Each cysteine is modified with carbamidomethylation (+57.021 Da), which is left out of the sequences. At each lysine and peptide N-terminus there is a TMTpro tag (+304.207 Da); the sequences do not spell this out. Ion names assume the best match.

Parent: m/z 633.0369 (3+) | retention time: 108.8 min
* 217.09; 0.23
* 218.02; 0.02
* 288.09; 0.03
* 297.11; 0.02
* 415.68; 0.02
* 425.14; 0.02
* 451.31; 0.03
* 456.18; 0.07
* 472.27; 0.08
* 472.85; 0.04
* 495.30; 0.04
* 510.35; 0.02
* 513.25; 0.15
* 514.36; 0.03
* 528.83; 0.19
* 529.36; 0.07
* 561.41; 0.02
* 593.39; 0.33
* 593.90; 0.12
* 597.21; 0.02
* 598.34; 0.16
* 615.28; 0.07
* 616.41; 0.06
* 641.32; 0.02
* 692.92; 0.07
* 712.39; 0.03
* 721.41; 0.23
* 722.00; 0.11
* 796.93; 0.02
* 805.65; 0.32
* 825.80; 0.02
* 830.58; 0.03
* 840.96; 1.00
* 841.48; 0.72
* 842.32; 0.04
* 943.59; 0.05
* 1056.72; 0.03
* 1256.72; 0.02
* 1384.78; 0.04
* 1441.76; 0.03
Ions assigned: y_2 = 217.09 | y_3 = 288.09 | y_5 = 456.18 | y_6 = 513.25 | y_7 = 641.32 | y_8 = 712.39 | b_5 = 830.58 | b_6 = 943.59 | b_6++ = 472.27 | b_7 = 1056.72 | b_7++ = 528.83 | b_8++ = 593.39 | b_9 = 1256.72 | b_10 = 1384.78 | b_10++ = 692.92 | b_11 = 1441.76 | b_11++ = 721.41 | b_13++ = 805.65 | b_14++ = 840.96 | y_6-H2O = 495.30 | y_6 isotope = 514.36
First choice: LLLADLLEAQGPAAPT
Estimated confidence: secure
Elemental formula: C80[13C]7H146N18[15N]2O26
Calculated mass: 1896.0893 Da
Explained intensity: 65%
From protein: Uncharacterized protein (KY5_2021, A0A291Q5P7)

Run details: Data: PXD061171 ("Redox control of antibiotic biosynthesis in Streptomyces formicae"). Species of origin: Streptomyces formicae. Sample details: material: whole-cell biomass; medium: SFM agar; time: 5 days growth. The proteins underwent trypsin digestion. Setup: Orbitrap Eclipse, CID. The fragment scans are low resolution (about ±0.5 m/z).